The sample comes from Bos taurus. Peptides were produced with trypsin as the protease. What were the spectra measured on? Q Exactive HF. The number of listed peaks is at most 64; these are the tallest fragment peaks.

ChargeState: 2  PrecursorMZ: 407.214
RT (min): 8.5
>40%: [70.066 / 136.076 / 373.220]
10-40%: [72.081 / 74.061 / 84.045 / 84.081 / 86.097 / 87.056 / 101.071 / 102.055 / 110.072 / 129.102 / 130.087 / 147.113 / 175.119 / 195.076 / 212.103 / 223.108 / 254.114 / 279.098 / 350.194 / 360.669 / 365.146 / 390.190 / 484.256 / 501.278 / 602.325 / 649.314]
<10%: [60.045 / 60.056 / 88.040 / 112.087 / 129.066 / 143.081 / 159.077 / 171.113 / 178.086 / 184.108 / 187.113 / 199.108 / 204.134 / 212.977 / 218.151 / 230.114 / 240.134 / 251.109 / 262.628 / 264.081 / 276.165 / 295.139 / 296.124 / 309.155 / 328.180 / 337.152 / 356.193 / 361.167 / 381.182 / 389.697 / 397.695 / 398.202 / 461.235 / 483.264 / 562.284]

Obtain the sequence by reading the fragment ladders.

Precursor: m/z 407.214; charge: 2+; neutral mass: 812.413 Da.

Beginning at water plus a proton (19.018), read the y ions from the C-terminus:
y1 175.119: +156.101 = R
y2 276.165: +101.046 = T
y3 373.220: +97.055 = P
y4 501.278: +128.058 = Q
y5 602.325: +101.047 = T
End of the y ladder to MH+: 211.10 = tentatively N + P, order unknown

Putting the steps together: [211.10 Da]TQPTR. This is not a full sequence.

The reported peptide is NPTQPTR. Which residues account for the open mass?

211.10: NP, 211.096 by calculation
Calculated mass 812.414 Da; observed 812.413 Da.

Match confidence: 0.99
Fragment annotation: {"70.066": "imm P", "74.061": "imm T", "84.045": "imm Q-NH3", "87.056": "a1", "101.071": "imm Q", "112.087": "imm R-NH3", "175.119": "y1", "184.108": "a2", "195.076": "b2-NH3", "212.103": "b2", "276.165": "y2", "295.139": "b3-H2O", "296.124": "b3-NH3", "350.194": "y6²⁺", "356.193": "y3-NH3", "373.220": "y3", "483.264": "y4-H2O", "484.256": "y4-NH3", "501.278": "y4", "602.325": "y5"}